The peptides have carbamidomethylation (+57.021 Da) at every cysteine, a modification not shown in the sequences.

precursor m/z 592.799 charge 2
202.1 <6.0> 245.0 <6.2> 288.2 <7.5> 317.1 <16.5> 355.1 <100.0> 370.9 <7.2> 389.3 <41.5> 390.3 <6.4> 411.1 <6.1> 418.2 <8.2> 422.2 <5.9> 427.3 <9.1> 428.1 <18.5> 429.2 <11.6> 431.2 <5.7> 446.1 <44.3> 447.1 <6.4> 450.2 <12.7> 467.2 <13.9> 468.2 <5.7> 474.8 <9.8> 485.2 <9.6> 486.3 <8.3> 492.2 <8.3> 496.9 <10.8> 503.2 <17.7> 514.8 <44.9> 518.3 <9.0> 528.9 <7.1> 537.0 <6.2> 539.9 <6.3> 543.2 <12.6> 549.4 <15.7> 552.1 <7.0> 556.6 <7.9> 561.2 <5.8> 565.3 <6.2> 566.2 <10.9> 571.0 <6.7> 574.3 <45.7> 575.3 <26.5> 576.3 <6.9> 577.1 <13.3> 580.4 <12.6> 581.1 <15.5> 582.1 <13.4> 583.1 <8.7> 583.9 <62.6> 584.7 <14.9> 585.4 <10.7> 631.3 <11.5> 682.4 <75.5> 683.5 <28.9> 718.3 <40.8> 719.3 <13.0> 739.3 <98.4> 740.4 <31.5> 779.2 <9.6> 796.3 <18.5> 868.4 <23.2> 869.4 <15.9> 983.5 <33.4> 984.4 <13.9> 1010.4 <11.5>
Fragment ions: 202.1 b2; 288.2 y2; 317.1 b3; 389.3 y3; 390.3 y3 isotope; 418.2 a4; 428.1 b4-H2O; 446.1 b4; 447.1 b4 isotope; 485.2 b5-H2O; 492.2 y9++; 503.2 b5; 549.4 y10++; 583.9 p-H2O++; 585.4 y5; 682.4 y6; 683.5 y6 isotope; 739.3 y7; 740.4 y7 isotope; 779.2 b8-NH3; 796.3 b8; 868.4 y8; 869.4 y8 isotope; 983.5 y9; 984.4 y9 isotope; 1010.4 b10
Call: SNDEGPPVTLR
Conf.: secure, 99%
Modified residues: none
Elemental formula: C49H81N15O19
Theoretical neutral mass: 1183.5833 Da
Matched intensity: 53%
Protein's organism: Ceratopteris richardii

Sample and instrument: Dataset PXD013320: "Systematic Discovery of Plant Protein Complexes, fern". Source organism: Ceratopteris richardii. Sample details: run type: fraction series; material: frond extract; extract: native extract, size exclusion chromatography. Protease for the digest: trypsin. Analysis was carried out on Orbitrap Fusion. Fragment masses are of low resolution, good to about 0.5 m/z.